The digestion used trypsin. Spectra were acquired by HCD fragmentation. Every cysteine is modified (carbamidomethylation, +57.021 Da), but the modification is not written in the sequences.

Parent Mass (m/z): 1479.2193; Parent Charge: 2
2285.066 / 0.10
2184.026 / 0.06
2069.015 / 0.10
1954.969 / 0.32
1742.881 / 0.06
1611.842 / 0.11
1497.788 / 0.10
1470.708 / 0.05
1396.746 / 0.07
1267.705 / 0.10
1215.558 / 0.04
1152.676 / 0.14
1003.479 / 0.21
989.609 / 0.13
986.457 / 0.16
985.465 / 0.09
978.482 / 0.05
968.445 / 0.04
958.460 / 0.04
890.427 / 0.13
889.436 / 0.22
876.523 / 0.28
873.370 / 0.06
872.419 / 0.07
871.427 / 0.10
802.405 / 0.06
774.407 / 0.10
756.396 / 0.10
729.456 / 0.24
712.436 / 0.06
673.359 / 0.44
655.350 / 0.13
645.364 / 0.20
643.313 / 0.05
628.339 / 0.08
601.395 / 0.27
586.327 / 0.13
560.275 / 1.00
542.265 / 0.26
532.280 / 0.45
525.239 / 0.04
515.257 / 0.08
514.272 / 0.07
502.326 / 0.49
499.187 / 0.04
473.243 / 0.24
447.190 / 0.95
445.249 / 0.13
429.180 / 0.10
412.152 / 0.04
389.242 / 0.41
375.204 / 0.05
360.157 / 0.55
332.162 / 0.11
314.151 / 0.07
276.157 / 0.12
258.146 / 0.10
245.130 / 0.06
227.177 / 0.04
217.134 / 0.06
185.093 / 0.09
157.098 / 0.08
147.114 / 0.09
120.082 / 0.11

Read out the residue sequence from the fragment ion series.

The neutral mass of the precursor (m/z 1479.2193, 2+) is 2956.424 Da.

We read the y series from the C-terminus, starting from water plus a proton (19.018):
y1 147.114: +128.096 = K
y2 276.157: +129.043 = E
y3 389.242: +113.085 = L/I
y4 502.326: +113.084 = L/I
y5 601.395: +99.069 = V
y6 729.456: +128.061 = Q
y7 876.523: +147.067 = F
y8 989.609: +113.086 = L/I
y9 1152.676: +163.067 = Y
y10 1267.705: +115.029 = D
y11 1396.746: +129.041 = E
y12 1497.788: +101.042 = T
y13 1611.842: +114.054 = N
y14 1742.881: +131.039 = M
y16 1954.969: +212.088 = possibly D + P (order not shown)
y17 2069.015: +114.046 = N
y18 2184.026: +115.011 = D
y19 2285.066: +101.040 = T
Gap between the last y ion and the whole peptide (MH+): 672.37 = unidentified residues

b fragments, read from the N-terminus, starting with one proton (1.007):
b2 185.093: +184.086 = possibly P + S (order not shown)
b3 332.162: +147.069 = F
b4 447.190: +115.028 = D
b5 560.275: +113.085 = L/I
b6 673.359: +113.084 = L/I
b7 774.407: +101.048 = T
b8 889.436: +115.029 = D
b9 1003.479: +114.043 = N
b11 1215.558: +212.079 = possibly D + P (order not shown)

What the steps support is (184.086 Da)FDLLTDN(212.079 Da)MNTEDYLFQVLLEK; they leave the rest open. L stands for leucine or isoleucine, which have the same mass.

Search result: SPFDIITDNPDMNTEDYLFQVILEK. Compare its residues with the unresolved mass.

- SP: calculated 184.085, observed 184.086
- PD: calculated 212.080, observed 212.079
Whole peptide: calculated 2956.405 Da, measured 2956.424.

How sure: 99%
Peak assignments: immonium F = 120.082, y1 = 147.114, a2 = 157.098, b2 = 185.093, internal-PF-CO = 217.134, internal-II = 227.177, internal-PF = 245.130, y2-H2O = 258.146, y2 = 276.157, b3-H2O = 314.151, b3 = 332.162, internal-PFD = 360.157, internal-FQV = 375.204, y3 = 389.242, b4-H2O = 429.180, b4 = 447.190, internal-PFDI = 473.243, y4 = 502.326, a5 = 532.280, b5-H2O = 542.265, b5 = 560.275, internal-PFDII = 586.327, y5 = 601.395, a6 = 645.364, b6-H2O = 655.350, b6 = 673.359, y6 = 729.456, b7-H2O = 756.396, b7 = 774.407, b8-H2O = 871.427, y7 = 876.523, b8 = 889.436, b9-H2O = 985.465, b9-NH3 = 986.457, y8 = 989.609, b9 = 1003.479, y9 = 1152.676, b11 = 1215.558, y10 = 1267.705, y11 = 1396.746, precursor-NH3++ = 1470.708, y12 = 1497.788, y13 = 1611.842, y14 = 1742.881, y16 = 1954.969, y17 = 2069.015, y18 = 2184.026, y19 = 2285.066